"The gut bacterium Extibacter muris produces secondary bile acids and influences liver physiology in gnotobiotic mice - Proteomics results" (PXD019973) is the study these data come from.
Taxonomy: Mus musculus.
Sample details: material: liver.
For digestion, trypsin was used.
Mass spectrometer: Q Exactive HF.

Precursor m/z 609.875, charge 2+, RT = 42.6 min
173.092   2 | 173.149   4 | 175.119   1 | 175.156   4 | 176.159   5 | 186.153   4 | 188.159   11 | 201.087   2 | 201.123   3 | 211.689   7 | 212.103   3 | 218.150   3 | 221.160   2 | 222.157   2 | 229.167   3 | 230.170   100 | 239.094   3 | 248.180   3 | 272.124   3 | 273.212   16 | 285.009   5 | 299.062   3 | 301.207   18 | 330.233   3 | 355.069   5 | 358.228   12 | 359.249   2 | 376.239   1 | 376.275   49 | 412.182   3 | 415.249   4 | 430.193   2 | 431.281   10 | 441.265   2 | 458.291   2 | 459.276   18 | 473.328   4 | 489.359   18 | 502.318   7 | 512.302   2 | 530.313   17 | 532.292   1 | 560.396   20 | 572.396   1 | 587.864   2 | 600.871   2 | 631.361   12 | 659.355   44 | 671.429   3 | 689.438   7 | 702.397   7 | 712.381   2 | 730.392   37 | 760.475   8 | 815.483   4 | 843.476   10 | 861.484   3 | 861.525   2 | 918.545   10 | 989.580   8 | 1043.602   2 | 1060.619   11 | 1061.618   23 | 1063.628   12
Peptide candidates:
* [+229.1629]-AGTAEAIK[+229.1629] | 0.99
PTMs: a TMT 6/10/11-plex tag on the N-terminus and a TMT 6/10/11-plex tag on K8 | Calculated mass: 1217.7385 Da | Share of listed intensity explained: 75% | Bonds covered: 7 of 7 | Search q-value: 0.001 | Observed mass: 1217.735 Da | Stretches of unproven order: none
Labelled peaks:
173.092   2 = internal-TA | 173.149   4 = unknown | 175.119   1 = unknown | 175.156   4 = unknown | 176.159   5 = unknown | 186.153   4 = unknown | 188.159   11 = unknown | 201.087   2 = internal-AE | 201.123   3 = unknown | 211.689   7 = unknown | 212.103   3 = unknown | 218.150   3 = unknown | 221.160   2 = unknown | 222.157   2 = unknown | 229.167   3 = unknown | 230.170   100 = tag ion | 239.094   3 = unknown | 248.180   3 = unknown | 272.124   3 = internal-AEA | 273.212   16 = a1 | 285.009   5 = unknown | 299.062   3 = unknown | 301.207   18 = b1 | 330.233   3 = a2 | 355.069   5 = unknown | 358.228   12 = b2 | 359.249   2 = y1-NH3 | 376.239   1 = unknown | 376.275   49 = y1 | 412.182   3 = unknown | 415.249   4 = unknown | 430.193   2 = unknown | 431.281   10 = a3 | 441.265   2 = b3-H2O | 458.291   2 = unknown | 459.276   18 = b3 | 473.328   4 = unknown | 489.359   18 = y2 | 502.318   7 = a4 | 512.302   2 = b4-H2O | 530.313   17 = b4 | 532.292   1 = unknown | 560.396   20 = y3 | 572.396   1 = unknown | 587.864   2 = unknown | 600.871   2 = prec-H2O++ | 631.361   12 = a5 | 659.355   44 = b5 | 671.429   3 = y4-H2O | 689.438   7 = y4 | 702.397   7 = a6 | 712.381   2 = b6-H2O | 730.392   37 = b6 | 760.475   8 = y5 | 815.483   4 = a7 | 843.476   10 = b7 | 861.484   3 = unknown | 861.525   2 = y6 | 918.545   10 = y7 | 989.580   8 = unknown | 1043.602   2 = unknown | 1060.619   11 = unknown | 1061.618   23 = unknown | 1063.628   12 = unknown